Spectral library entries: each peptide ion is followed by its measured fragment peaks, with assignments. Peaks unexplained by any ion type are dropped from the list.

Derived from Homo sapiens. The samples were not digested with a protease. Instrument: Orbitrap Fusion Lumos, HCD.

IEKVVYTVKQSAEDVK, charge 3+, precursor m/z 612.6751
1. m/z: 129.102 | h: 10000 | assignment: y1-H2O
2. m/z: 130.086 | h: 1613 | assignment: y1-NH3
3. m/z: 136.075 | h: 2514 | assignment: immonium Y
4. m/z: 147.113 | h: 1822 | assignment: y1
5. m/z: 215.139 | h: 3870 | assignment: a2
6. m/z: 228.171 | h: 878 | assignment: y2-H2O
7. m/z: 243.133 | h: 2410 | assignment: b2
8. m/z: 246.181 | h: 4698 | assignment: y2
9. m/z: 452.740 | h: 510 | assignment: y8++
10. m/z: 470.295 | h: 1802 | assignment: b4
11. m/z: 531.966 | h: 1266 | assignment: y14+++
12. m/z: 569.365 | h: 839 | assignment: b5
13. m/z: 634.331 | h: 1571 | assignment: y11++
14. m/z: 648.315 | h: 1594 | assignment: y6
15. m/z: 674.863 | h: 1061 | assignment: y12-H2O++
16. m/z: 683.861 | h: 2313 | assignment: y12++
17. m/z: 684.364 | h: 2378 | assignment: y12++ isotope
18. m/z: 733.397 | h: 3025 | assignment: y13++
19. m/z: 758.363 | h: 1491 | assignment: y7-H2O
20. m/z: 759.355 | h: 1294 | assignment: y7-NH3
21. m/z: 776.380 | h: 1799 | assignment: y7
22. m/z: 795.921 | h: 1321 | assignment: b14++
23. m/z: 797.447 | h: 5293 | assignment: y14++
24. m/z: 861.968 | h: 3249 | assignment: y15++
25. m/z: 904.472 | h: 1507 | assignment: y8
26. m/z: 1104.591 | h: 902 | assignment: y10
27. m/z: 1267.653 | h: 1288 | assignment: y11
Confidence: high

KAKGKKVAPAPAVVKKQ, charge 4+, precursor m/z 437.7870
1. m/z: 147.076 | h: 736 | assignment: y1
2. m/z: 200.139 | h: 828 | assignment: b2
3. m/z: 240.134 | h: 1099 | assignment: internal APA
4. m/z: 270.180 | h: 684 | assignment: internal AVV
5. m/z: 275.171 | h: 1704 | assignment: y2
6. m/z: 301.203 | h: 652 | assignment: y5++
7. m/z: 312.713 | h: 716 | assignment: b6-NH3++
8. m/z: 397.765 | h: 853 | assignment: b8-NH3++
9. m/z: 403.265 | h: 1634 | assignment: y3
10. m/z: 406.279 | h: 946 | assignment: b8++
11. m/z: 433.530 | h: 2062 | assignment: p-NH3++++
12. m/z: 433.784 | h: 1881 | assignment: p-NH3++++ isotope
13. m/z: 434.033 | h: 2745 | assignment: p-NH3++++ 2nd isotope
14. m/z: 455.300 | h: 633 | assignment: y13+++
15. m/z: 469.296 | h: 1630 | assignment: y9++
16. m/z: 481.811 | h: 885 | assignment: b10-NH3++
17. m/z: 490.324 | h: 10000 | assignment: b10++
18. m/z: 502.335 | h: 3314 | assignment: y4
19. m/z: 504.813 | h: 775 | assignment: y10++
20. m/z: 565.854 | h: 656 | assignment: b12-NH3++
21. m/z: 574.372 | h: 3580 | assignment: b12++
22. m/z: 601.402 | h: 2699 | assignment: y5
23. m/z: 672.438 | h: 1975 | assignment: y6
24. m/z: 769.495 | h: 3117 | assignment: y7
Confidence: high

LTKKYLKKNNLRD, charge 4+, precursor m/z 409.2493
1. m/z: 136.076 | h: 1494 | assignment: immonium Y
2. m/z: 187.144 | h: 1045 | assignment: a2
3. m/z: 197.128 | h: 3332 | assignment: b2-H2O
4. m/z: 215.139 | h: 1141 | assignment: b2
5. m/z: 290.145 | h: 841 | assignment: y2
6. m/z: 380.207 | h: 1240 | assignment: y6++
7. m/z: 403.229 | h: 917 | assignment: y3
8. m/z: 431.254 | h: 1080 | assignment: y10+++
9. m/z: 444.256 | h: 1867 | assignment: y7++
10. m/z: 473.951 | h: 2594 | assignment: y11+++
11. m/z: 474.285 | h: 3319 | assignment: y11+++ isotope
12. m/z: 500.800 | h: 1593 | assignment: y8++
13. m/z: 507.634 | h: 10000 | assignment: y12+++
14. m/z: 517.272 | h: 4986 | assignment: y4
15. m/z: 533.344 | h: 904 | assignment: internal KKYL
16. m/z: 582.329 | h: 4482 | assignment: y9++
17. m/z: 631.312 | h: 3718 | assignment: y5
18. m/z: 637.866 | h: 2189 | assignment: y10-NH3++
19. m/z: 646.377 | h: 9669 | assignment: y10++
20. m/z: 759.409 | h: 3388 | assignment: y6
21. m/z: 887.505 | h: 972 | assignment: y7
22. m/z: 1000.594 | h: 848 | assignment: y8
Confidence: high

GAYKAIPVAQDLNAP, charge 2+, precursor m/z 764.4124
1. m/z: 116.070 | h: 3567 | assignment: y1
2. m/z: 136.076 | h: 2137 | assignment: immonium Y
3. m/z: 158.092 | h: 576 | assignment: internal NA-CO
4. m/z: 169.133 | h: 784 | assignment: internal PV-CO
5. m/z: 186.087 | h: 1105 | assignment: internal NA
6. m/z: 187.108 | h: 2593 | assignment: y2
7. m/z: 197.128 | h: 722 | assignment: internal PV
8. m/z: 200.103 | h: 415 | assignment: internal AQ
9. m/z: 201.123 | h: 531 | assignment: internal DL-CO
10. m/z: 228.134 | h: 551 | assignment: internal LN
11. m/z: 229.118 | h: 598 | assignment: internal DL
12. m/z: 244.093 | h: 757 | assignment: internal QD
13. m/z: 268.165 | h: 466 | assignment: internal PVA
14. m/z: 284.123 | h: 471 | assignment: y3-NH3
15. m/z: 292.129 | h: 475 | assignment: b3
16. m/z: 292.165 | h: 1176 | assignment: internal YK
17. m/z: 299.171 | h: 431 | assignment: internal VAQ
18. m/z: 301.150 | h: 492 | assignment: y3
19. m/z: 313.223 | h: 493 | assignment: internal KAI
20. m/z: 315.129 | h: 1616 | assignment: internal AQD
21. m/z: 343.161 | h: 802 | assignment: internal DLN
22. m/z: 396.223 | h: 1000 | assignment: y4-H2O
23. m/z: 414.197 | h: 901 | assignment: internal VAQD
24. m/z: 420.223 | h: 878 | assignment: b4
25. m/z: 436.254 | h: 432 | assignment: b9++
26. m/z: 473.250 | h: 1290 | assignment: b5-H2O
27. m/z: 491.261 | h: 4204 | assignment: b5
28. m/z: 511.251 | h: 3240 | assignment: y5-H2O
29. m/z: 557.798 | h: 544 | assignment: b11++
30. m/z: 576.350 | h: 1343 | assignment: a6
31. m/z: 604.345 | h: 10000 | assignment: b6
32. m/z: 624.336 | h: 1072 | assignment: internal PVAQDL
33. m/z: 706.880 | h: 2217 | assignment: b14++
34. m/z: 800.466 | h: 3887 | assignment: b8
35. m/z: 809.415 | h: 4932 | assignment: y8-H2O
36. m/z: 871.505 | h: 2300 | assignment: b9
37. m/z: 907.452 | h: 1107 | assignment: y9-NH3
38. m/z: 924.479 | h: 1181 | assignment: y9
39. m/z: 999.564 | h: 1030 | assignment: b10
40. m/z: 1114.589 | h: 2925 | assignment: b11
41. m/z: 1227.676 | h: 1123 | assignment: b12
42. m/z: 1341.714 | h: 1077 | assignment: b13
43. m/z: 1412.760 | h: 715 | assignment: b14
Confidence: high